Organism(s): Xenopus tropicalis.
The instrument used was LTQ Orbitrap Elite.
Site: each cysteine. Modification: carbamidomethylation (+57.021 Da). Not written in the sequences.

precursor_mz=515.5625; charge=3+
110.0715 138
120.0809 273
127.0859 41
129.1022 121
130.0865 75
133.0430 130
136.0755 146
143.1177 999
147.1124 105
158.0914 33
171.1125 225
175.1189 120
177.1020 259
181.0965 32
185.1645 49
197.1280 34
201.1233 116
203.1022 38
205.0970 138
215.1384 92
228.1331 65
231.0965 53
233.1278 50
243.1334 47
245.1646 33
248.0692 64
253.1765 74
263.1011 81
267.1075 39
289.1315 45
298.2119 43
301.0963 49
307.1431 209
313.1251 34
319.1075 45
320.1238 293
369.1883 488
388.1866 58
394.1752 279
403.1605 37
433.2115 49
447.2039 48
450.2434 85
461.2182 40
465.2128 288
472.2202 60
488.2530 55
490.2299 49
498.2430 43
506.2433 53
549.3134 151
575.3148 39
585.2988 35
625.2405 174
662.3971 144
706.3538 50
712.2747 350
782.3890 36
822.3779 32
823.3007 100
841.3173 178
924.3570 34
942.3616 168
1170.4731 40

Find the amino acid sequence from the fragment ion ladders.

The precursor sits at m/z 515.5625 with charge 3+, so the neutral mass is 1543.666 Da.

In the y series, reading runs from the C-terminus and begins at water plus a proton (19.018):
y1 147.1124: +128.0946 = K
y2 307.1431: +160.0307 = C(+57.02)
y3 394.1752: +87.0321 = S
y4 465.2128: +71.0376 = A
y5 625.2405: +160.0277 = C(+57.02)
y6 712.2747: +87.0342 = S
y7 841.3173: +129.0426 = E
y8 942.3616: +101.0443 = T
y10 1170.4731: +228.1115 = a gap that fits D + L/I, or E + V, or M + P (order open)
MH+ minus the last y ion: 374.20 = an unread stretch

b series | from N-terminus | start H+ (1.007):
b2 171.1125: +170.1052 = a gap that fits A + V, or G + L/I (order open)
b3 228.1331: +57.0206 = G
b5 490.2299: +262.0968 = a gap that fits D + F, or M + M (order open)

b 228.1331 plus y 1170.4731 differs from the neutral mass plus two protons by 147.07 = F
b 490.2299 plus y 1170.4731 differs from the neutral mass plus two protons by 115.02 = D
b 490.2299 plus y 942.3616 differs from the neutral mass plus two protons by 113.09 = L/I

Putting the steps together: {170.1052}GFDLTESCASCK. This is not a full sequence. Leu and Ile weigh the same, so both are written L.

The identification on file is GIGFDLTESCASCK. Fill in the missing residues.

- GI: calculated 170.106, observed 170.1052
Total: 1543.665 Da calculated, 1543.666 Da from the precursor.

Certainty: confident
What each peak is:
120.0809  imm(F)
129.1022  y1-H2O
130.0865  y1-NH3
133.0430  imm(C(cam))
143.1177  a2
147.1124  y1
171.1125  b2
177.1020  int. GF-CO
197.1280  int. LT-H2O
203.1022  int. TE-CO
205.0970  int. GF
215.1384  int. LT
228.1331  b3
231.0965  int. TE
248.0692  int. SC
263.1011  int. FD
289.1315  y2-H2O
301.0963  int. SCA-H2O
307.1431  y2
313.1251  y5²⁺
319.1075  int. SCA
320.1238  int. GFD
394.1752  y3
433.2115  int. IGFD
447.2039  y4-H2O
465.2128  y4
472.2202  b5-H2O
490.2299  b5
585.2988  b6-H2O
625.2405  y5
712.2747  y6
823.3007  y7-H2O
841.3173  y7
924.3570  y8-H2O
942.3616  y8
1170.4731  y10